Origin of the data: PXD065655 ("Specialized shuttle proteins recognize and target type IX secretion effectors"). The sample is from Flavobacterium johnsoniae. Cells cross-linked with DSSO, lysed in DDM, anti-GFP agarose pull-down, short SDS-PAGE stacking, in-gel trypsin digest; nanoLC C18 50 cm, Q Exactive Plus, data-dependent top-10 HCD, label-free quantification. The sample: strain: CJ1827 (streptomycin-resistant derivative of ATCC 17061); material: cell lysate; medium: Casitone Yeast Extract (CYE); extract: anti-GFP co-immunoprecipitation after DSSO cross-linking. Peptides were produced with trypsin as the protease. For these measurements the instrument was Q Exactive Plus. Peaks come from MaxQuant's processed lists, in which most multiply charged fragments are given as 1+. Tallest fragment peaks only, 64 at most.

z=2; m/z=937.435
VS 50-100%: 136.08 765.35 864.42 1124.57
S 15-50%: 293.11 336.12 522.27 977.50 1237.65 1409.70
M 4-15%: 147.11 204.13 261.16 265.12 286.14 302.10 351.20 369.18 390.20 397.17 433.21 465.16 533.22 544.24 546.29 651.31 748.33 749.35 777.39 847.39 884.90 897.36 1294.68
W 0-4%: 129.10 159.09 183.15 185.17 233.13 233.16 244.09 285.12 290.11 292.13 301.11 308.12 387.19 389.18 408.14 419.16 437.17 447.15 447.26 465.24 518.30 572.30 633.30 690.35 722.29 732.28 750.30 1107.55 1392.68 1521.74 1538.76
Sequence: GDYEN[Deamidated]GIFIVNEGNFGK (almost certain)
Modified residues: deamidation on N5
Molecular formula: C84H120N20O29
Calculated mass: 1872.8530 Da
Matched intensity: 85%
Measured neutral mass: 1872.855 Da
Fragment annotation: 147.11 (y1); 204.13 (y2); 351.20 (y3); 465.24 (y4); 522.27 (y5); 651.31 (y6); 765.35 (y7); 864.42 (y8); 977.50 (y9); 1124.57 (y10); 1237.65 (y11); 1294.68 (y12); 1409.70 (y13); 336.12 (b3); 465.16 (b4); 750.30 (b7); 897.36 (b8); 129.10 (y1-H2O); 633.30 (y6-H2O); 748.33 (y7-NH3); 847.39 (y8-NH3); 1107.55 (y10-NH3); 1392.68 (y13-NH3); 447.15 (b4-H2O); 732.28 (b7-H2O); 308.12 (a3); 437.17 (a4); 233.16 (internal IF-CO); 244.09 (internal NE); 261.16 (internal IF); 265.12 (internal YE-CO); 286.14 (internal N[Deamidated]GI); 293.11 (internal YE); 301.11 (internal NEG); 302.10 (internal EN[Deamidated]G); 408.14 (internal DYE); 433.21 (internal N[Deamidated]GIF); 136.08 (immonium Y)